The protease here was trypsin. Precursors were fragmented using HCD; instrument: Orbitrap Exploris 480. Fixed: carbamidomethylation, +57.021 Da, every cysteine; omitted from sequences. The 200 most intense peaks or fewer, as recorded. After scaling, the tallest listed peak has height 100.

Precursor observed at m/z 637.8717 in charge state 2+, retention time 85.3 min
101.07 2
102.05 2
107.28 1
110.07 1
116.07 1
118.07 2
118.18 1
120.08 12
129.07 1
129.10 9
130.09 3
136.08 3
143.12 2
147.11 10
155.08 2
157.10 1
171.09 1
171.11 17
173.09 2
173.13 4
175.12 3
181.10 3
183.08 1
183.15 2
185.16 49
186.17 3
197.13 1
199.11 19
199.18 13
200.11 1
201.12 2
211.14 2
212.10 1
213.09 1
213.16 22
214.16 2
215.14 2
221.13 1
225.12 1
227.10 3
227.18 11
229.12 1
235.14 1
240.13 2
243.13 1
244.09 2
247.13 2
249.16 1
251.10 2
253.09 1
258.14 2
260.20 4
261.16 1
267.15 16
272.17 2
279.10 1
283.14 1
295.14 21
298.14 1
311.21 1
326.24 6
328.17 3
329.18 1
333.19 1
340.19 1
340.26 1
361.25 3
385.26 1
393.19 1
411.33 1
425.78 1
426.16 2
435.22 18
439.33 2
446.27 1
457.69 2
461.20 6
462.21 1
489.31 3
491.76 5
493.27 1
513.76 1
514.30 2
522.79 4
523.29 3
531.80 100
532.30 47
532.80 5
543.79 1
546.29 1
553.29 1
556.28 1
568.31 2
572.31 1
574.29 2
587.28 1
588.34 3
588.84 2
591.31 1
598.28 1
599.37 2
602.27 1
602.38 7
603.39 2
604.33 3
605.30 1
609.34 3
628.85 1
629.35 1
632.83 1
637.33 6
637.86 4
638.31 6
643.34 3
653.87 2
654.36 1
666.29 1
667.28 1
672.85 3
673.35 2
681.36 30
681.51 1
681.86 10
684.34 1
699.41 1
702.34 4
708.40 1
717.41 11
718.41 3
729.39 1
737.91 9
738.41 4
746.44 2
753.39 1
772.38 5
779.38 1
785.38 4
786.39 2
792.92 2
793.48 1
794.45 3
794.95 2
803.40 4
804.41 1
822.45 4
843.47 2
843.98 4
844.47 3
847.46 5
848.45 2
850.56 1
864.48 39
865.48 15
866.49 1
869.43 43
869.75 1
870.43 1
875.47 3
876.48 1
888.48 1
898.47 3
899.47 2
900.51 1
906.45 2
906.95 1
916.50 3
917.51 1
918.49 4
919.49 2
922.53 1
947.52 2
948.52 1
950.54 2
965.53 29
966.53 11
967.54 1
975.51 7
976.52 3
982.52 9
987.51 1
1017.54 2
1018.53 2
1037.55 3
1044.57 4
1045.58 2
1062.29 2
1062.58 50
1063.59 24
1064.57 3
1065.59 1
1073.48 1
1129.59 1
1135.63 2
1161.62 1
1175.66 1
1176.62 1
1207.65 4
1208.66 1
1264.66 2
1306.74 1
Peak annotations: [(147.11, "y1 +K"), (260.20, "y2 +I"), (361.25, "y3 +T"), (489.31, "y4 +Q"), (602.38, "y5 +L"), (717.41, "y6 +D"), (864.48, "y7 +F"), (965.53, "y8 +T"), (1062.58, "y9 +P"), (531.80, "y9++"), (1175.66, "y10 +L"), (588.34, "y10++"), (213.16, "b2 +VL"), (129.10, "y1-H2O"), (130.09, "y1-NH3"), (847.46, "y7-NH3"), (947.52, "y8-H2O"), (1044.57, "y9-H2O"), (522.79, "y9-H2O++"), (185.16, "a2"), (171.11, "int. PT-CO"), (181.10, "int. PT-H2O"), (183.15, "int. LP-CO"), (197.13, "int. TI-H2O"), (199.11, "int. PT"), (201.12, "int. DL-CO"), (211.14, "int. LP"), (215.14, "int. TI"), (229.12, "int. DL"), (461.20, "int. PTFD"), (574.29, "int. PTFDL"), (101.07, "imm(Q)"), (120.08, "imm(F)"), (186.17, "a2 isotope"), (200.11, "int. PT isotope"), (214.16, "b2 isotope"), (523.29, "y9-H2O++ isotope"), (532.30, "y9++ isotope"), (532.80, "y9++ 2nd isotope"), (588.84, "y10++ isotope"), (603.39, "y5 isotope"), (718.41, "y6 isotope"), (848.45, "y7-NH3 isotope"), (865.48, "y7 isotope"), (866.49, "y7 2nd isotope"), (948.52, "y8-H2O isotope"), (966.53, "y8 isotope"), (967.54, "y8 2nd isotope"), (1045.58, "y9-H2O isotope"), (1063.59, "y9 isotope")]
Likeliest peptide: VLPTFDLQTIK
Reliability: 99%
Could also be: none
Modified residues: none | Calculated monoisotopic mass: 1273.7282 Da | Error: +0.5 ppm | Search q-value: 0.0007
Likely co-fragmented peptide: LLVILPEANKNVYLSAR, charge 3, m/z 638.38; its peaks: y1 175.12, b2 227.18, b3 326.24, y3 333.19, b4 439.33, y5 609.34, y6 708.40, y7 822.45, y8 950.54, y10 1135.63